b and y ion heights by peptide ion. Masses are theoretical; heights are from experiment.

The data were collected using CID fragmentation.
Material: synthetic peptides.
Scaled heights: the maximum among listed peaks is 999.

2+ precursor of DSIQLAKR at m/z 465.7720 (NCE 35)
175.119 30 y1
303.214 20 y2
308.200 40 y5^2
316.150 20 b3
364.742 40 y6^2
374.251 50 y3
408.259 999 y7^2
444.209 20 b4
487.335 100 y4
615.394 200 y5

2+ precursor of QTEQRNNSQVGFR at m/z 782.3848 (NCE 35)
379.209 83 y3
478.277 166 y4
479.720 83 b8^2
539.281 166 y9^2
603.310 999 y10^2
693.368 250 y6
718.355 250 y12^2
757.359 166 b6
807.411 83 y7
921.454 166 y8
1086.492 500 b9
1185.561 166 b10
1389.651 83 b12

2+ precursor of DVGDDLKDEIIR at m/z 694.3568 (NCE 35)
215.103 20 b2
272.124 30 b3
288.203 60 y2
387.151 50 b4
401.287 110 y3
429.696 30 b8^2
443.771 80 y7^2
494.217 20 b9^2
501.285 140 y8^2
502.178 80 b5
530.330 200 y4
550.759 20 b10^2
558.798 100 y9^2
587.309 490 y10^2
607.301 10 b11^2
615.262 90 b6
636.843 999 y11^2
645.357 350 y5
743.357 30 b7
773.452 290 y6
858.384 110 b8
886.536 230 y7
987.427 50 b9
1001.563 110 y8
1100.511 40 b10
1116.589 30 y9
1173.611 140 y10
1213.595 60 b11

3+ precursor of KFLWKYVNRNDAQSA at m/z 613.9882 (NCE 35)
177.087 20 y2
276.171 20 b2
288.171 10 b4^2
389.255 20 b3
433.750 20 b6^2
438.202 10 y8^2
483.284 70 b7^2
487.736 20 y9^2
491.210 40 y5
540.305 30 b8^2
569.268 380 y10^2
575.334 60 b4
605.253 220 y6
633.315 20 y11^2
675.378 20 b10^2
703.429 639 b5
726.355 70 y12^2
732.891 160 b11^2
768.410 200 b12^2
782.897 100 y13^2
832.439 999 b13^2
856.431 639 y14^2
866.492 20 b6
875.397 60 y8
974.465 10 y9
1137.528 10 y10

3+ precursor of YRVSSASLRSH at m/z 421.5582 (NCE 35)
156.077 260 y1
243.109 90 y2
253.640 30 b4^2
256.651 160 y4^2
297.156 30 b5^2
300.167 909 y5^2
320.172 100 b2
332.674 60 b6^2
335.685 320 y6^2
376.190 160 b7^2
379.201 140 y7^2
399.210 589 y3
472.251 100 y9^2
506.272 130 b4
510.783 669 b9^2
512.294 739 y4
550.302 30 y10^2
554.299 939 b10^2
593.304 420 b5
599.326 999 y5
664.341 460 b6
670.363 120 y6
751.373 160 b7
757.395 40 y7
864.457 20 b8

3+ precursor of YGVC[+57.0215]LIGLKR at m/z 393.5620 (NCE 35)
175.119 10 y1
221.092 80 b2
237.163 20 y4^2
293.705 20 y5^2
303.214 10 y2
320.160 50 b3
350.247 20 y6^2
430.263 190 y7^2
473.319 70 y4
480.191 240 b4
508.308 999 y9^2
586.404 20 y5
593.275 20 b5
699.488 10 y6

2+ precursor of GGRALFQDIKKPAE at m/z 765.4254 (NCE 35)
271.151 20 b3
316.150 360 y3
342.188 10 b4
423.217 30 b8^2
444.245 210 y4
455.272 50 b5
538.293 30 y9^2
543.806 10 b10^2
572.340 70 y5
594.835 40 y10^2
602.341 60 b6
607.854 579 b11^2
630.353 20 y11^2
656.380 90 b12^2
685.424 340 y6
691.899 380 b13^2
708.404 50 y12^2
730.399 130 b7
736.915 20 y13^2
800.451 30 y7
845.426 939 b8
928.510 20 y8
958.510 450 b9
1075.578 30 y9
1086.605 549 b10
1214.700 999 b11
1259.699 20 y11

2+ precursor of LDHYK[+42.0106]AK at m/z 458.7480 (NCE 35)
147.113 20 y1
218.150 30 y2
229.118 30 b2
344.692 999 y5^2
366.177 90 b3
388.255 100 y3
402.206 240 y6^2
529.241 40 b4
551.319 270 y4
688.378 130 y5
699.346 40 b5
770.383 80 b6
803.405 40 y6